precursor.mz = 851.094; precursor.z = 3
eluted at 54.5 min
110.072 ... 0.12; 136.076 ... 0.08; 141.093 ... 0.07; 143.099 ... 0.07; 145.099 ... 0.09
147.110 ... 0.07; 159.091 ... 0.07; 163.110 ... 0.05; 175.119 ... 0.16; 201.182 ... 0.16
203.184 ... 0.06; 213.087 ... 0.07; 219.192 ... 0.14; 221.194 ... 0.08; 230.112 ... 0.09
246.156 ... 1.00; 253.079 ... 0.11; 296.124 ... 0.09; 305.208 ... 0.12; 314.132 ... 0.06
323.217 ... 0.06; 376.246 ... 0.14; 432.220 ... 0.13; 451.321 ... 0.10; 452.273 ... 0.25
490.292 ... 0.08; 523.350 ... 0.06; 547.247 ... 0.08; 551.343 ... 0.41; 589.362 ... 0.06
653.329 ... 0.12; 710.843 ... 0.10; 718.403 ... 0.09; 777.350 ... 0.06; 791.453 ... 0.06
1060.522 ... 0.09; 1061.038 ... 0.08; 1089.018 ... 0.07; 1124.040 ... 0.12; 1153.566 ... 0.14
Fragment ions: 175.119 (y1+), 246.156 (y2+), 376.246 (b1+), 432.220 (y4+), 490.292 (b2+), 547.247 (y5+), 589.362 (b3+), 653.329 (y11++), 710.843 (y12++), 718.403 (b4+), 1060.522 (b16++), 1153.566 (b18++)
Sequence: [+304.2054]-ANVEGQLDDLLNRFDDAN[+0.9840]AR - 99%
Formula: C100[13C]7H171N32[15N]O39 | Intensity explained: 43% | Bonds covered: 10 of 19 | From protein: Dystonin (C7M84_001424, A0A423TTR8) | Protein positions: 2089-2108 | Taxon: Penaeus vannamei | Order taken from the database: G5-D8, L10-D15, A17-N18

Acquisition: The sample was sourced from Penaeus vannamei. Sample details: material: hepatopancreas; treatment: white spot syndrome virus infection; time: 12 h post infection. Digest: trypsin. Instrument | Q Exactive HF.